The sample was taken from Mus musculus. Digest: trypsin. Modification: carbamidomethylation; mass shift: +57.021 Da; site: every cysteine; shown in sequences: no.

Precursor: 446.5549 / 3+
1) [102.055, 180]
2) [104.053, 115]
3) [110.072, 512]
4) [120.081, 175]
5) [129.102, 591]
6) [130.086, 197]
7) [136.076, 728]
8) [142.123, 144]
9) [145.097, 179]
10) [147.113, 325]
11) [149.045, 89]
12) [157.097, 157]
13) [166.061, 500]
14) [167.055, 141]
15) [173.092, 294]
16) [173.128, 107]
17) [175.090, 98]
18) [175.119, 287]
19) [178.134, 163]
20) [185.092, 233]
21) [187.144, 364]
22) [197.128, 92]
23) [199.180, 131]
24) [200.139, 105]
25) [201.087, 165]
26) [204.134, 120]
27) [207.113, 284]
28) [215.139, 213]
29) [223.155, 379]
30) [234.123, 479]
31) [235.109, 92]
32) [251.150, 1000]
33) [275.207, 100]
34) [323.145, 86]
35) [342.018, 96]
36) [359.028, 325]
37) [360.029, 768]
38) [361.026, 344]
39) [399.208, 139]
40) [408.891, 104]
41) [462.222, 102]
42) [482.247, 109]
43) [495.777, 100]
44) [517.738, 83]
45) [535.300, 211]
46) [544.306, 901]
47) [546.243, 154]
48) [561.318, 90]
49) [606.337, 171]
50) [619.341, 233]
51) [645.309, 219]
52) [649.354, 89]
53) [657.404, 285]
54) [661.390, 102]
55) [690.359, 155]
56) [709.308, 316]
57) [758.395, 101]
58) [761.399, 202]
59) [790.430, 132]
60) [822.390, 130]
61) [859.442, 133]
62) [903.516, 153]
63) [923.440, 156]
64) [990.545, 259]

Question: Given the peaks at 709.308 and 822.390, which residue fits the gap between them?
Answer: The separation is 113.082, consistent with leucine or isoleucine (L/I) at residue mass 113.084.

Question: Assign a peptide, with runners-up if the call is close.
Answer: ITAETLYM[Oxidation]SHR
Match confidence: confident

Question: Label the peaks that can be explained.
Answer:
ion	m/z
immonium E	102.055
immonium M	104.053
immonium H	110.072
immonium Y	136.076
y1	175.119
a2	187.144
b2-H2O	197.128
b2	215.139
y3	399.208
y7(2+)	462.222
y4-CH4SO	482.247
y8-H2O(2+)	517.738
y4	546.243
y5-CH4SO	645.309
y5	709.308
y6-CH4SO	758.395
y6	822.390
y7-CH4SO	859.442
y7	923.440

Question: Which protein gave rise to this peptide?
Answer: Extended synaptotagmin-1 (Esyt1, Q3U7R1), residues 105 to 115.